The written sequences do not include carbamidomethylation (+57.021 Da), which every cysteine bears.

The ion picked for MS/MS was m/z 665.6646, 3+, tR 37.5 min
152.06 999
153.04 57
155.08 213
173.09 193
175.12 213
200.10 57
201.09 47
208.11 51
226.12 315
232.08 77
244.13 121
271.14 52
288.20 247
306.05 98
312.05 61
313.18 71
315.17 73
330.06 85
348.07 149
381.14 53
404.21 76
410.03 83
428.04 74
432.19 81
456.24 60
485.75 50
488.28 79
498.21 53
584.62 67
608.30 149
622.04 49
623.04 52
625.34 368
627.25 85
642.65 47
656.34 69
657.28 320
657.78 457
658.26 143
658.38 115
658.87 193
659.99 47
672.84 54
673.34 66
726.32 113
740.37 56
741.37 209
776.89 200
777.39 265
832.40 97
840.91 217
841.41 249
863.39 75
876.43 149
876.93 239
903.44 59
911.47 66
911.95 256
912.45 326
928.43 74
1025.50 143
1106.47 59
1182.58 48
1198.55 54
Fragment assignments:
mz,ion
625.34,y(5)
912.45,y(16)(2+) iso1
226.12,b(3)-18
777.39,y(13)(2+) iso1
911.95,y(16)(2+)
841.41,y(7)
288.20,y(2)
876.93,y(15)(2+) iso1
840.91,y(14)(2+)
175.12,y(1)
155.08,b(2)-18
741.37,y(12)(2+)
776.89,y(13)(2+)
173.09,b(2)
876.43,y(15)(2+)
608.30,y(16)(3+)
1025.50,y(9)
244.13,b(3)
832.40,y(14)-17(2+)
488.28,y(4)
404.21,b(8)(2+)
315.17,b(4)
313.18,y(5)(2+)
584.62,y(15)(3+)
673.34,y(11)(2+) iso1
903.44,y(16)-17(2+)
200.10,int AQ
740.37,y(6)
672.84,y(11)(2+)
271.14,int AAQ
485.75,b(9)(2+)
201.09,int AE
659.99,p-17(3+)
Hits:
- ATAAQAHRYPSTDHAELR, probability 99%
Modifications: none | Calculated mass: 1993.9718 Da | Precursor mass error: +0.1 ppm | Explained intensity: 56% | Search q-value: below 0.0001 | Source protein: Histidinol-phosphate aminotransferase (hisC, Q5LNM6) | Stretches of unproven order: A1-T2, P10-S11, A15-E16
Looks chimeric with: QPDGAHVEYCR (2+, m/z 666.29): y(3) 498.21, y(4) 627.25, y(5) 726.32, y(9) 1106.47

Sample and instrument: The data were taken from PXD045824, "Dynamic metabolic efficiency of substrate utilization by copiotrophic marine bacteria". Species listed for the study: Alteromonas macleodii and Ruegeria pomeroyi DSS-3. The sample: strain: DSS-3; material: cells; medium: glucose + acetate. Protease used: trypsin. MS used: Orbitrap Fusion.